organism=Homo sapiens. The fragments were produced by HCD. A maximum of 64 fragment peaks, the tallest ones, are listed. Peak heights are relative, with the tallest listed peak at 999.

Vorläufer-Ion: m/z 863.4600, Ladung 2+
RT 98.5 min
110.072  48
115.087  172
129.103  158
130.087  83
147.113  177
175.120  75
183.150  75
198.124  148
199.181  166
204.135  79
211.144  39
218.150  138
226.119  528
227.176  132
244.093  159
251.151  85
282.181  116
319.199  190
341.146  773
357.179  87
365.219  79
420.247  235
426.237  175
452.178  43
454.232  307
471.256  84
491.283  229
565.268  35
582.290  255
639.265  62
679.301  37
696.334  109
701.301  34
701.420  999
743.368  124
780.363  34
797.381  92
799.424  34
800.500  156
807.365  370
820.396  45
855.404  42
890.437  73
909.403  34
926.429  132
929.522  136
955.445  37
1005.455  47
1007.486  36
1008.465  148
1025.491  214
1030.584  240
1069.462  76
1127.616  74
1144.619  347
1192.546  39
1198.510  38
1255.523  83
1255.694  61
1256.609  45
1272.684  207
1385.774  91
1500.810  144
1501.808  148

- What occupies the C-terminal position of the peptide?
  Lysine, written K.

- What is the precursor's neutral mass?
  Take the m/z, subtract 1.00728, multiply what remains by 2, and you get 1724.905 Da.

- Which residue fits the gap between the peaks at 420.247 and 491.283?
  It works out to 71.036, which fits alanine (A) (residue mass 71.037).

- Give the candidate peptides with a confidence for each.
  1) PQDLQNTEVPIATTAK (prob. 0.99)

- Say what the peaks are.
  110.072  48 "n/a"
115.087  172 "n/a"
129.103  158 "y1-H2O"
130.087  83 "y1-NH3"
147.113  177 "y1"
175.120  75 "n/a"
183.150  75 "int(PI-CO)"
198.124  148 "a2"
199.181  166 "n/a"
204.135  79 "n/a"
211.144  39 "int(PI)"
218.150  138 "y2"
226.119  528 "b2"
227.176  132 "n/a"
244.093  159 "int(QD)"
251.151  85 "n/a"
282.181  116 "int(PIA)"
319.199  190 "y3"
341.146  773 "b3"
357.179  87 "int(QDL)"
365.219  79 "n/a"
420.247  235 "y4"
426.237  175 "a4"
452.178  43 "n/a"
454.232  307 "b4"
471.256  84 "n/a"
491.283  229 "y5"
565.268  35 "b5-NH3"
582.290  255 "b5"
639.265  62 "n/a"
679.301  37 "b6-NH3"
696.334  109 "b6"
701.301  34 "n/a"
701.420  999 "y7"
743.368  124 "n/a"
780.363  34 "b7-NH3"
797.381  92 "b7"
799.424  34 "n/a"
800.500  156 "n/a"
807.365  370 "n/a"
820.396  45 "n/a"
855.404  42 "n/a"
890.437  73 "n/a"
909.403  34 "b8-NH3"
926.429  132 "b8"
929.522  136 "y9"
955.445  37 "n/a"
1005.455  47 "n/a"
1007.486  36 "b9-H2O"
1008.465  148 "b9-NH3"
1025.491  214 "b9"
1030.584  240 "y10"
1069.462  76 "n/a"
1127.616  74 "n/a"
1144.619  347 "y11"
1192.546  39 "n/a"
1198.510  38 "n/a"
1255.523  83 "n/a"
1255.694  61 "n/a"
1256.609  45 "n/a"
1272.684  207 "y12"
1385.774  91 "y13"
1500.810  144 "y14"
1501.808  148 "y14 M+1"

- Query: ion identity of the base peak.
  m/z 701.420 is identified as y7, representing the last 7 residues (PIATTAK), charge 1+.

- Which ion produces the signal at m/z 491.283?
  Peak at m/z 491.283, assigned y5: the last 5 residues (ATTAK), charge 1+.